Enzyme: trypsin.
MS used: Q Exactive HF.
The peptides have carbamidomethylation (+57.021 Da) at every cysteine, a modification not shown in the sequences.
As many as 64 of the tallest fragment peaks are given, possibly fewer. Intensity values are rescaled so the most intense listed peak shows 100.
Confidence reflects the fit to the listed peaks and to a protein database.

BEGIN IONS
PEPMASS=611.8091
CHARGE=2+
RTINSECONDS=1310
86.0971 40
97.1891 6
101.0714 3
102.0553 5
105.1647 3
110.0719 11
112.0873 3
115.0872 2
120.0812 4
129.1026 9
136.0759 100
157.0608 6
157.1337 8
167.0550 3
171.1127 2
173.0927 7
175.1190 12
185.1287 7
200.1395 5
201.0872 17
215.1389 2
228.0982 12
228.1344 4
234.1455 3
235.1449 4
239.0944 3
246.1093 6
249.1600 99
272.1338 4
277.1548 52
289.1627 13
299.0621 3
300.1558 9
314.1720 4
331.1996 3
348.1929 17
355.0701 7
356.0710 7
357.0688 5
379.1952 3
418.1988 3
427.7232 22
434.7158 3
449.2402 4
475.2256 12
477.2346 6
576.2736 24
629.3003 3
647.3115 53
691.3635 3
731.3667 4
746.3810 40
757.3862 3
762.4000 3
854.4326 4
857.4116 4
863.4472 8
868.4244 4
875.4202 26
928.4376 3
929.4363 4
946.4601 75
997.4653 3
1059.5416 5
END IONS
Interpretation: YLAEVATGENR
Reliability: secure
Modifications: none
Formula: C52H83N15O19
Calculated monoisotopic mass: 1221.5990 Da
Matched intensity: 79%
Bonds covered: 9 of 10
Measured neutral mass: 1221.604 Da
Order taken from the database: G8-E9
Fragment assignments: [(86.0971, "Imm-L/I"), (102.0553, "Imm-E"), (112.0873, "Imm-R-NH3"), (136.0759, "Imm-Y"), (157.1337, "internal LA-CO"), (171.1127, "internal VA"), (173.0927, "internal AT"), (175.1190, "y1"), (185.1287, "internal LA"), (201.0872, "internal AE"), (249.1600, "a2"), (272.1338, "y2-NH3"), (277.1548, "b2"), (289.1627, "y2"), (300.1558, "internal AEV"), (314.1720, "internal LAE"), (348.1929, "b3"), (449.2402, "a4"), (475.2256, "y4"), (477.2346, "b4"), (576.2736, "y5"), (629.3003, "y6-H2O"), (647.3115, "y6"), (746.3810, "y7"), (857.4116, "y8-H2O"), (875.4202, "y8"), (929.4363, "y9-NH3"), (946.4601, "y9"), (1059.5416, "y10")]